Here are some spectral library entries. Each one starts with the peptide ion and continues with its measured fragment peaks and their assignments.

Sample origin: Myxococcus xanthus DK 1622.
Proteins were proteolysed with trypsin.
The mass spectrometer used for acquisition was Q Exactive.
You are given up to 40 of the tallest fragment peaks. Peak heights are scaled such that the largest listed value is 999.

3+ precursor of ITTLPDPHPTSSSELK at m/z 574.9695
129.103 161 y1-H2O
130.087 103 y1-NH3
136.075 59
142.123 223
147.113 161 y1
152.107 52
155.082 54
162.103 56
166.061 312
169.133 82
173.092 114
175.119 46
185.092 157 int(PD-CO)
187.144 694 a2
197.129 197 b2-H2O
201.087 73
207.124 187 int(PH-CO)
213.087 200 int(PD)
215.139 253 b2
235.119 985 int(PH)
252.171 58
260.197 169 y2
280.166 202
298.176 435 b3-H2O
316.187 69 b3
326.171 52 int(LPD)
419.204 53
424.722 48 y8 2+
447.199 117 int(PDPH)
493.252 133 y9 2+
541.778 478 y10 2+
647.818 310 y12 2+
650.331 78 y6
704.354 66 y13 2+
751.382 54 y7
823.354 52
830.423 52 y8-H2O
848.435 999 y8
1082.545 204 y10
1294.630 90 y12
ID confidence: 0.99

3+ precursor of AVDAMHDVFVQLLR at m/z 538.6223
120.081 424 F immonium
129.102 707
130.087 300
136.076 141
143.118 448 a2
147.113 780
157.134 85
171.113 89 b2
175.119 266 y1
185.129 112
197.128 86
199.179 82
223.156 110
227.176 87
242.150 126
242.186 102
251.149 145
260.197 999
298.213 93
313.186 227
369.730 110
375.223 92
426.271 160
447.273 222
475.268 573
479.259 272
488.309 110
529.343 105 y4
560.355 107
563.820 106 y9 2+
588.350 264
601.395 152
628.415 89 y5
648.348 106
648.848 116
701.433 125
738.451 111
775.480 119 y6
816.461 544
989.581 128 y8
ID confidence: 0.99